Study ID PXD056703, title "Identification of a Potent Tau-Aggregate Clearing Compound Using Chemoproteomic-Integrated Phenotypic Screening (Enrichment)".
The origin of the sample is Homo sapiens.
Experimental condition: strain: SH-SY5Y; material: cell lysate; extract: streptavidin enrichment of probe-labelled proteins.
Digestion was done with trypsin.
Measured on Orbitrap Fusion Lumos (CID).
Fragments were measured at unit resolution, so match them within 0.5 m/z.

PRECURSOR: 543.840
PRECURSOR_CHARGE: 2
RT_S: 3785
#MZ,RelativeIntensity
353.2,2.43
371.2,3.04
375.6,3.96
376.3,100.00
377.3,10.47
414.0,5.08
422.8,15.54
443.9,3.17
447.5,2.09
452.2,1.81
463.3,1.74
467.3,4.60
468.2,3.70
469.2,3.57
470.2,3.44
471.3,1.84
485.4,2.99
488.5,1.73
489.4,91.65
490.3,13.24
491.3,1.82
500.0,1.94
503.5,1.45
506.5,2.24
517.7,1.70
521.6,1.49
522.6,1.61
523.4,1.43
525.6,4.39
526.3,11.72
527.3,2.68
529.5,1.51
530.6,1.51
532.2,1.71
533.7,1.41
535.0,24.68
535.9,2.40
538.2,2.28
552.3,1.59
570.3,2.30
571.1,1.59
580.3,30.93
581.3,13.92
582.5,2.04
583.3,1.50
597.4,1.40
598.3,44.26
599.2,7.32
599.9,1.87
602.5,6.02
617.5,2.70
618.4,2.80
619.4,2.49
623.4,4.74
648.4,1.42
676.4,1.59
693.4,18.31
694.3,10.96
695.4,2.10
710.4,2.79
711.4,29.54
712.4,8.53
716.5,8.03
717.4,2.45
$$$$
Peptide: EIQNLIK[TMT6plex] (confidence 0.50) or ELQNLLK[TMT6plex] (confidence 0.50)
Peak annotations under the best match:
353.2,b3-H2O
371.2,b3
376.3,y1
377.3,y1 iso1
422.8,y5^2
467.3,b4-H2O
489.4,y2
490.3,y2 iso1
535.0,prec-H2O^2
570.3,a5
580.3,b5-H2O
598.3,b5
599.2,b5 iso1
602.5,y3
693.4,b6-H2O
711.4,b6
712.4,b6 iso1
716.5,y4
717.4,y4 iso1